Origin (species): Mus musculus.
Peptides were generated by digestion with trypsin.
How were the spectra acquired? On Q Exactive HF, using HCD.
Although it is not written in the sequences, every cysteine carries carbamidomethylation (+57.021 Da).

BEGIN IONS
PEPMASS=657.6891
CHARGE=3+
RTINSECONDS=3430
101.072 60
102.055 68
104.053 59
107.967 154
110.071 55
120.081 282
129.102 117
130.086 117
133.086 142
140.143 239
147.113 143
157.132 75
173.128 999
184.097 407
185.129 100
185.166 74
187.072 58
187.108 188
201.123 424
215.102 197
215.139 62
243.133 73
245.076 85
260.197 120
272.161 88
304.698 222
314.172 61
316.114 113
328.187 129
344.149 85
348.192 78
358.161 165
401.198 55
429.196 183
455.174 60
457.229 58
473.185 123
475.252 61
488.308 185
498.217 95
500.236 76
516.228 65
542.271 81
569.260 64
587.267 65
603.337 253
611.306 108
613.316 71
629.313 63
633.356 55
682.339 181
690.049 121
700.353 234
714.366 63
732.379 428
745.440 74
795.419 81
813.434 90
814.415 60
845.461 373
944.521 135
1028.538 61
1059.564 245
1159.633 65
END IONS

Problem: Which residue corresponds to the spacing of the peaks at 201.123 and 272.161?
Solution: The match is alanine (A): gap 71.038, residue mass 71.037.

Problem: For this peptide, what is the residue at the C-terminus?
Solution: K (lysine).

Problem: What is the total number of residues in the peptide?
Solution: The peptide is 17 residues long.

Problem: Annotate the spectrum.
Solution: {"y1": 147.113, "y2": 260.197, "y3": 488.308, "y4": 603.337, "y5": 732.379, "y6": 845.461, "y7": 944.521, "y8": 1059.564, "b2": 201.123, "b3": 272.161, "b5": 516.228, "b6": 629.313, "b7": 700.353, "b8": 813.434, "y1-H2O": 129.102, "y1-NH3": 130.086, "y5-H2O": 714.366, "b5-H2O": 498.217, "b6-H2O": 611.306, "b7-H2O": 682.339, "b8-H2O": 795.419, "a2": 173.128, "LA-CO internal": 157.132, "LA internal": 185.129, "AD internal": 187.072, "VD-CO internal": 187.108, "VD internal": 215.102, "EL-CO internal": 215.139, "EL internal": 243.133, "DE internal": 245.076, "ELA internal": 314.172, "ADE internal": 316.114, "LVD internal": 328.187, "DEL internal": 358.161, "LADE internal": 429.196, "EDK[+100.0160]-H2O internal": 455.174, "DK[+100.0160]L internal": 457.229, "EDK[+100.0160] internal": 473.185, "immonium E": 102.055}

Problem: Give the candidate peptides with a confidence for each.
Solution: SLADELALVDVLEDK[+100.0160]LK
P(correct): 99%
Next best: n/a

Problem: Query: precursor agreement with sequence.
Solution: The calculated m/z is 657.6893, so the error is -0.2 ppm.